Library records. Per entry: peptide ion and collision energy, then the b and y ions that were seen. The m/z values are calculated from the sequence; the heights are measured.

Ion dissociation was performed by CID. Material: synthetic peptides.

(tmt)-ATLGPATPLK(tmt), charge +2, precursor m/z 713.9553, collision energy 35
pk 301.21 180 = b1
pk 376.28 290 = y1
pk 402.26 400 = b2
pk 428.28 20 = y6++
pk 489.36 40 = y2
pk 515.34 450 = b3
pk 572.36 680 = b4
pk 586.41 1000 = y3
pk 669.41 70 = b5
pk 687.46 260 = y4
pk 740.45 250 = b6
pk 758.50 60 = y5
pk 841.50 510 = b7
pk 855.55 630 = y6
pk 912.57 820 = y7
pk 1025.66 230 = y8
pk 1051.63 130 = b9
pk 1126.70 200 = y9

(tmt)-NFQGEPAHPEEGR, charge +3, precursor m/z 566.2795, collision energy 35
pk 232.14 120 = y2
pk 294.14 50 = y5++
pk 344.21 30 = b1
pk 361.18 80 = y3
pk 362.67 190 = y6++
pk 398.19 10 = y7++
pk 446.72 270 = y8++
pk 490.23 40 = y4
pk 491.28 60 = b2
pk 539.75 20 = y10++
pk 555.78 270 = b8++
pk 587.28 1000 = y5
pk 619.34 110 = b3
pk 668.83 50 = b10++
pk 676.36 90 = b4
pk 677.31 40 = y12++
pk 724.34 140 = y6
pk 733.35 280 = b11++
pk 761.86 20 = b12++
pk 795.37 40 = y7
pk 805.40 520 = b5
pk 892.43 140 = y8
pk 973.49 280 = b7
pk 1110.55 30 = b8

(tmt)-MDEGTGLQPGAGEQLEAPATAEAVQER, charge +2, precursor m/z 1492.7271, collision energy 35
pk 432.22 10 = y3
pk 476.24 190 = b2
pk 531.29 20 = y4
pk 602.33 120 = y5
pk 605.28 120 = b3
pk 662.30 60 = b4
pk 731.37 40 = y6
pk 763.35 90 = b5
pk 802.41 90 = y7
pk 820.37 210 = b6
pk 821.41 60 = y15++
pk 903.45 80 = y8
pk 933.45 330 = b7
pk 962.47 20 = y19++
pk 974.49 40 = y9
pk 1026.50 20 = y20++
pk 1061.51 1000 = b8
pk 1071.54 640 = y10
pk 1142.58 540 = y11
pk 1158.57 20 = b9
pk 1215.59 60 = b10
pk 1271.62 160 = y12
pk 1286.62 100 = b11
pk 1343.65 40 = b12
pk 1384.71 120 = y13
pk 1472.69 50 = b13
pk 1512.77 70 = y14
pk 1600.75 90 = b14
pk 1641.81 40 = y15
pk 1698.83 190 = y16
pk 1713.83 100 = b15
pk 1769.87 70 = y17
pk 1826.89 90 = y18
pk 1842.87 240 = b16
pk 1913.91 230 = b17
pk 1923.94 1000 = y19

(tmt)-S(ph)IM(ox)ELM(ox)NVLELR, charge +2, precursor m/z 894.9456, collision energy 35
pk 288.20 780 = y2
pk 372.22 20 = y6++
pk 397.17 540 = b1
pk 417.25 340 = y3
pk 445.74 90 = y7++
pk 502.28 20 = y8++
pk 510.25 80 = b2
pk 530.33 640 = y4
pk 566.81 60 = y9++
pk 629.40 370 = y5
pk 640.32 90 = y10++
pk 657.29 390 = b3
pk 696.86 90 = y11++
pk 743.44 810 = y6
pk 786.33 730 = b4
pk 899.41 260 = b5
pk 1003.56 1000 = y8
pk 1046.45 280 = b6
pk 1132.60 630 = y9
pk 1160.49 160 = b7
pk 1259.56 340 = b8
pk 1279.64 420 = y10
pk 1372.65 270 = b9
pk 1392.72 450 = y11
pk 1501.69 530 = b10
pk 1614.77 170 = b11

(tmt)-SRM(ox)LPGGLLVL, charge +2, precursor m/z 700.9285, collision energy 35
pk 529.30 269 = b8++
pk 571.38 77 = y6
pk 585.85 1000 = b9++
pk 635.38 731 = b10++
pk 733.42 38 = b4
pk 1057.60 77 = b8
pk 1170.69 77 = b9

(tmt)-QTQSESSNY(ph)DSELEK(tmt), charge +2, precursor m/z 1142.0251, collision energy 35
pk 358.23 90 = b1
pk 376.28 200 = y1
pk 459.28 80 = b2
pk 505.32 100 = y2
pk 587.34 190 = b3
pk 618.40 220 = y3
pk 674.37 100 = b4
pk 747.45 60 = y4
pk 803.41 430 = b5
pk 805.35 10 = y11++
pk 834.48 1000 = y5
pk 890.44 170 = b6
pk 949.50 150 = y6
pk 977.47 70 = b7
pk 1091.52 90 = b8
pk 1192.53 70 = y7
pk 1306.58 90 = y8
pk 1334.55 90 = b9
pk 1393.61 150 = y9
pk 1449.57 520 = b10
pk 1480.64 340 = y10
pk 1536.61 20 = b11
pk 1609.68 10 = y11
pk 1665.65 90 = b12
pk 1696.72 150 = y12
pk 1778.73 60 = b13
pk 1907.77 160 = b14
pk 1925.82 90 = y14

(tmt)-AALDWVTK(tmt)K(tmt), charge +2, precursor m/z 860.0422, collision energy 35
pk 301.21 80 = b1
pk 372.24 130 = b2
pk 376.28 180 = y1
pk 467.33 30 = y4++
pk 485.33 120 = b3
pk 560.37 770 = y5++
pk 600.36 1000 = b4
pk 617.88 90 = y6++
pk 672.41 120 = b8++
pk 674.42 70 = y7++
pk 709.94 130 = y8++
pk 733.53 110 = y2
pk 786.43 240 = b5
pk 834.58 330 = y3
pk 885.50 130 = b6
pk 933.65 150 = y4
pk 986.55 50 = b7
pk 1119.73 920 = y5
pk 1234.76 160 = y6
pk 1343.81 70 = b8
pk 1347.84 70 = y7
pk 1418.88 90 = y8

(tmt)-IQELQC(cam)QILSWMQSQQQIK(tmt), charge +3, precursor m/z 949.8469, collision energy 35
pk 376.28 1000 = y1
pk 471.31 74 = b2
pk 489.36 482 = y2
pk 544.82 37 = y7++
pk 600.36 222 = b3
pk 610.34 74 = y8++
pk 617.42 407 = y3
pk 703.38 148 = y9++
pk 713.44 333 = b4
pk 745.48 482 = y4
pk 746.89 222 = y10++
pk 803.43 74 = y11++
pk 841.50 296 = b5
pk 859.98 333 = y12++
pk 873.54 259 = y5
pk 924.01 37 = y13++
pk 960.57 482 = y6
pk 1001.53 74 = b6
pk 1004.02 111 = y14++
pk 1088.63 370 = y7
pk 1129.59 185 = b7
pk 1219.67 259 = y8
pk 1242.67 370 = b8
pk 1355.76 556 = b9
pk 1405.75 74 = y9
pk 1442.79 259 = b10
pk 1492.78 74 = y10
pk 1628.87 111 = b11
pk 1759.91 111 = b12
pk 1887.97 74 = b13

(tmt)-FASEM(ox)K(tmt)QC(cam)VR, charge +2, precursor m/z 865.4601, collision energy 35
pk 377.24 807 = b1
pk 434.22 290 = y3
pk 448.28 452 = b2
pk 460.27 129 = y5++
pk 533.79 226 = y6++
pk 535.31 258 = b3
pk 562.28 355 = y4
pk 584.83 32 = b6++
pk 598.31 65 = y7++
pk 641.83 226 = y8++
pk 648.85 65 = b7++
pk 664.35 1000 = b4
pk 677.34 323 = y9++
pk 728.87 161 = b8++
pk 778.40 774 = b9++
pk 811.39 613 = b5
pk 919.53 258 = y5
pk 1066.57 548 = y6
pk 1168.64 194 = b6
pk 1195.61 194 = y7
pk 1282.64 258 = y8
pk 1296.70 129 = b7
pk 1353.68 613 = y9
pk 1456.73 32 = b8
pk 1555.80 516 = b9

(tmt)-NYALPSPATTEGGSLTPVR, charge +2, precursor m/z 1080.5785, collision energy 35
pk 344.21 90 = b1
pk 507.28 240 = b2
pk 508.77 20 = y10++
pk 578.31 530 = b3
pk 691.40 460 = b4
pk 729.43 10 = y7
pk 786.45 120 = y8
pk 791.93 10 = y16++
pk 827.44 10 = y17++
pk 875.48 90 = b6
pk 908.98 20 = y18++
pk 915.49 20 = y9
pk 1016.54 70 = y10
pk 1043.57 50 = b8
pk 1117.58 20 = y11
pk 1144.62 20 = b9
pk 1285.67 140 = y13
pk 1372.71 40 = y14
pk 1374.71 30 = b11
pk 1431.73 10 = b12
pk 1469.76 1000 = y15
pk 1582.84 80 = y16
pk 1653.88 70 = y17
pk 1688.87 20 = b15
pk 1816.94 40 = y18
pk 1986.04 10 = b18

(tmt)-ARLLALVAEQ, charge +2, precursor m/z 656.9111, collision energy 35
pk 276.12 20 = y2
pk 301.21 70 = b1
pk 347.16 30 = y3
pk 377.76 20 = b5++
pk 434.30 110 = b6++
pk 446.22 20 = y4
pk 457.31 30 = b2
pk 483.84 290 = b7++
pk 506.81 60 = y9++
pk 519.36 350 = b8++
pk 559.31 20 = y5
pk 570.39 140 = b3
pk 583.88 1000 = b9++
pk 630.35 60 = y6
pk 683.48 70 = b4
pk 743.43 30 = y7
pk 754.51 60 = b5
pk 867.60 140 = b6
pk 966.67 220 = b7
pk 1012.61 60 = y9
pk 1037.70 150 = b8
pk 1166.75 130 = b9

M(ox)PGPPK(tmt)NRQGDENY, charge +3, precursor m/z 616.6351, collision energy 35
pk 245.10 154 = b2
pk 296.12 77 = y2
pk 484.27 77 = b7++
pk 540.19 154 = y4
pk 562.32 385 = b8++
pk 597.22 231 = y5
pk 654.86 154 = b10++
pk 712.37 1000 = b11++
pk 725.27 77 = y6
pk 773.89 923 = y11++
pk 776.89 385 = b12++
pk 802.40 1000 = y12++
pk 833.91 615 = b13++
pk 850.93 231 = y13++
pk 995.42 77 = y8

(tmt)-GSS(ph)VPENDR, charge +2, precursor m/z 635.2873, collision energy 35
pk 287.19 50 = b1
pk 290.15 70 = y2
pk 315.65 20 = y5++
pk 374.22 100 = b2
pk 404.19 470 = y3
pk 448.68 20 = y7++
pk 492.20 50 = y8++
pk 533.23 230 = y4
pk 541.22 230 = b3
pk 630.28 310 = y5
pk 640.29 40 = b4
pk 729.35 1000 = y6
pk 866.39 130 = b6
pk 896.35 60 = y7
pk 980.43 100 = b7
pk 1095.46 300 = b8

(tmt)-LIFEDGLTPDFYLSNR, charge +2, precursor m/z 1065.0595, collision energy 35
pk 343.25 100 = b1
pk 376.19 70 = y3
pk 456.34 170 = b2
pk 489.28 40 = y4
pk 603.41 110 = b3
pk 652.34 40 = y5
pk 699.34 40 = y12++
pk 732.45 230 = b4
pk 763.86 10 = y13++
pk 799.41 860 = y6
pk 847.48 1000 = b5
pk 904.50 160 = b6
pk 914.44 50 = y7
pk 1011.49 560 = y8
pk 1017.58 290 = b7
pk 1112.54 230 = y9
pk 1118.63 390 = b8
pk 1225.62 40 = y10
pk 1282.64 940 = y11
pk 1330.71 510 = b10
pk 1397.67 190 = y12
pk 1477.78 40 = b11
pk 1526.71 110 = y13
pk 1640.84 50 = b12
pk 1673.78 230 = y14
pk 1753.93 70 = b13
pk 1786.86 140 = y15
pk 1840.96 20 = b14
pk 1955.00 20 = b15